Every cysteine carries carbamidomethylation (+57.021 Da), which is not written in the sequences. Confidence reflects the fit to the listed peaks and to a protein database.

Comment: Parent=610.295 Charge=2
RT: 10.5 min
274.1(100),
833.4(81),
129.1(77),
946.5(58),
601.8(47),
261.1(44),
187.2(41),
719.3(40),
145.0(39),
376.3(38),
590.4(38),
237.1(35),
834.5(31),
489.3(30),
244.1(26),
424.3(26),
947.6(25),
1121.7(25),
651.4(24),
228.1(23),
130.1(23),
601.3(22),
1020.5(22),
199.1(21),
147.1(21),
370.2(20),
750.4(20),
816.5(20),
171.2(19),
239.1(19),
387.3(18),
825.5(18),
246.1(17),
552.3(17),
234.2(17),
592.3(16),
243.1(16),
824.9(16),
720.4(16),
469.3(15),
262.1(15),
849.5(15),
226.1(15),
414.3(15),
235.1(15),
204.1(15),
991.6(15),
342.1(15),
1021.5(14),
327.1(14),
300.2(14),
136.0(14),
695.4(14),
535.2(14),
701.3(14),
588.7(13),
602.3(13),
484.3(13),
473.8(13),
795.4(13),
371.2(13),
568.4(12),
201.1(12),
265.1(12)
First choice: SGELNETIDGGK
Certainty: secure
PTMs: none
Molecular formula: C49H82N14O22
Intensity explained: 55%
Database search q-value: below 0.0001
Source protein: Double-stranded DNA-binding domain protein (Nmar_1452, A9A3T6)
Residues: 83-94
Precursor neutral mass: 1218.575 Da
Annotated peaks: b3 = 274.1; y8 = 833.4; y1-H2O = 129.1; y9 = 946.5; y3 = 261.1; y2-NH3 = 187.2; y7 = 719.3; b2 = 145.0; y4 = 376.3; y6 = 590.4; y8 isotope = 834.5; y5 = 489.3; y3-NH3 = 244.1; y9 isotope = 947.6; precursor-H2O++ = 601.3; y1 = 147.1; a8 or y8-NH3 = 816.5; b4 = 387.3; a3 = 246.1; y3-H2O = 243.1; y7 isotope = 720.4; y2 = 204.1; y7-H2O = 701.3; b5-NH3 = 484.3; y9++ = 473.8

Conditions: The analysed material came from Nitrosopumilus maritimus SCM1. Mid-exponential cells; proteins extracted by modified bead-beating method, trypsin digested; LC-MS/MS on Dionex nanoLC coupled to Thermo Orbitrap Fusion. Experimental condition: strain: SCM1; material: whole cells; medium: trace metal clean medium with 1 mM ammonia. Protein cleavage by trypsin. Data acquired on Orbitrap Fusion. MS2 resolution: low (0.5 m/z tolerance).